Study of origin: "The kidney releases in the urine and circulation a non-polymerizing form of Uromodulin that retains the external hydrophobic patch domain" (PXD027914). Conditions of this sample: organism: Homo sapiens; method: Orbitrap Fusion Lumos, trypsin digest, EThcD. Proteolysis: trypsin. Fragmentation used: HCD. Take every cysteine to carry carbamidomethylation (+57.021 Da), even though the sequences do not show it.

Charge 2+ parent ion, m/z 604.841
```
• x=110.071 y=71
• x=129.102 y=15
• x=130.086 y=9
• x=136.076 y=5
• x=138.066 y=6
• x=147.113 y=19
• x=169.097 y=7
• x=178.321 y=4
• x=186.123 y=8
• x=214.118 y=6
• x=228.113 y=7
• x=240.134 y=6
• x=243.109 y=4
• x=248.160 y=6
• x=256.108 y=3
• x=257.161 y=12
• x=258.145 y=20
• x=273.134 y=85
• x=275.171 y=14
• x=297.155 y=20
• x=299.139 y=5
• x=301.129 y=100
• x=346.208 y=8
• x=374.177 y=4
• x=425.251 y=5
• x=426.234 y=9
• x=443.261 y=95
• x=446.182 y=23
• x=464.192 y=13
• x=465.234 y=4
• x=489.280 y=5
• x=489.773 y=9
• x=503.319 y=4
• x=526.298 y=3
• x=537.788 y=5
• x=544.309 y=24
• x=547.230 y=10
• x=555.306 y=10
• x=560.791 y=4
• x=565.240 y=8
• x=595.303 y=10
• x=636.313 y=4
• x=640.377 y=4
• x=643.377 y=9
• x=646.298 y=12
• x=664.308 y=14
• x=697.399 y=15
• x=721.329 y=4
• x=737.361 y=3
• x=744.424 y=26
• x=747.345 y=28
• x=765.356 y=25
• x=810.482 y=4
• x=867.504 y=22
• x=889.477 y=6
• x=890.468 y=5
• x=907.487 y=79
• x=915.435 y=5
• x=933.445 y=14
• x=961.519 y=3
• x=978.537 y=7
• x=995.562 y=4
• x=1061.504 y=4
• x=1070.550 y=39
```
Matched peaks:
147.113,y1 +K
248.160,y2 +T
503.319,y5 +AAL
640.377,y6 +H
697.399,y7 +G
810.482,y8 +L
867.504,y9 +G
995.562,y10 +Q
555.306,y11++ +N
214.118,b2 +VN
961.519,b10
129.102,y1-H2O
130.086,y1-NH3
425.251,y9-H2O++
978.537,y10-NH3
489.280,y10-H2O++
489.773,y10-NH3++
186.123,a2
110.071,imm H
Proposed peptide: VNQGLGHAALTK [99%]
Formula: C52H89N17O16 | Matched intensity: 22% | Order not fixed by the main ion series: A8-L10
Probable second peptide in the scan: HYYTVTPAQK (2+, m/z 604.31): y2 275.171, b2 301.129, y3 346.208, y4 443.261, b3 464.192, y5 544.309, b4 565.240, y6 643.377, b5 664.308, y7 744.424, b6 765.356, y8 907.487, b8 933.445, b9 1061.504, y9 1070.550